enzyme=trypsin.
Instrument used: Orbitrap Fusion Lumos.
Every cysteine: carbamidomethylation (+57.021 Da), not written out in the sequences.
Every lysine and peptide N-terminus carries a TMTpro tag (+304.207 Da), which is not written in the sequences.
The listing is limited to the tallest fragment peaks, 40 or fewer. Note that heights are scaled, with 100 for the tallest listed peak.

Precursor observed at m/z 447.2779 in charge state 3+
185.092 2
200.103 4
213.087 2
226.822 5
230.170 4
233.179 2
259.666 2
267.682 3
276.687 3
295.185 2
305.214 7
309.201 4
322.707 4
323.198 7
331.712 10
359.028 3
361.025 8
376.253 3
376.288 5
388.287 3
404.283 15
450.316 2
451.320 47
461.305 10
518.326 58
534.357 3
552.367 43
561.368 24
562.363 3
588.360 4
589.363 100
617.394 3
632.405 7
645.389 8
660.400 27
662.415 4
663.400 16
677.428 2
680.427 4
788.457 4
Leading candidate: VGGAAQTK (confidence 99%)
Mods: only the fixed ones; Molecular formula: C46[13C]14H104N12[15N]4O17; Theoretical neutral mass: 1338.8116 Da; Backbone bonds with an ion: 7 of 7; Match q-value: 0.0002; Measured neutral mass: 1338.812 Da
What each peak is:
b4	589.363
b3	518.326
y1	451.320
y2	552.367
b5	660.400
a4	561.368
y3-NH3	663.400
b1	404.283
y3-H2O^2	331.712
b2	461.305
tag ion	305.214
a5	632.405
a1	376.288
internal AQ	200.103
y3	680.427
y3-H2O	662.415
b6	788.457
y2-H2O^2	267.682
y2-H2O	534.357
y2^2	276.687